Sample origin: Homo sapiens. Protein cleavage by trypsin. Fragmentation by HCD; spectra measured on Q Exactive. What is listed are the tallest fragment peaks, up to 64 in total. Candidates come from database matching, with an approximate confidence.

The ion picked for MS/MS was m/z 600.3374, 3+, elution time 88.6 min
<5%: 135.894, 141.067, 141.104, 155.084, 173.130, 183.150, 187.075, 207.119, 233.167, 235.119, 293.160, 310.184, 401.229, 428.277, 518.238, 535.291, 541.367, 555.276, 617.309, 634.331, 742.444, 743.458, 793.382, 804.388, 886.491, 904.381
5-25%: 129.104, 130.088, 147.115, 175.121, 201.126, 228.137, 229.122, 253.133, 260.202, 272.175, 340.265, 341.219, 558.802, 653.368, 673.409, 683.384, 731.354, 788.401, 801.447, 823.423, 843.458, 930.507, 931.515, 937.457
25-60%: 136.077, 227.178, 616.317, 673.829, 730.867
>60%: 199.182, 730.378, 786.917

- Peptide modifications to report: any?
  No, none.

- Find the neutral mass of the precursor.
  Multiplying (m/z − 1.00728) by 3 gives a neutral mass of 1797.990 Da.

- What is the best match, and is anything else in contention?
  LLILDDSVEMEIRPR
Certainty: 99%

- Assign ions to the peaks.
  175.121: y1, 272.175: y2, 428.277: y3, 541.367: y4, 801.447: y6, 401.229: y6^2, 558.802: y9^2, 616.317: y10^2, 673.829: y11^2, 730.378: y12^2, 786.917: y13^2, 843.458: y14^2, 227.178: b2, 340.265: b3, 199.182: a2, 201.126: LD-CO internal, 229.122: LD internal

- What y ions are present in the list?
  y1, y2, y3, y4, y6, y9, y10, y11, y12, y13 and y14.

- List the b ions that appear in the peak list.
  b2 and b3.

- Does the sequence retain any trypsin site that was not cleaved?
  No.

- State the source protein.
  Dolichyl-diphosphooligosaccharide--protein glycosyltransferase subunit 1 (RPN1, P04843), residues 305 to 319.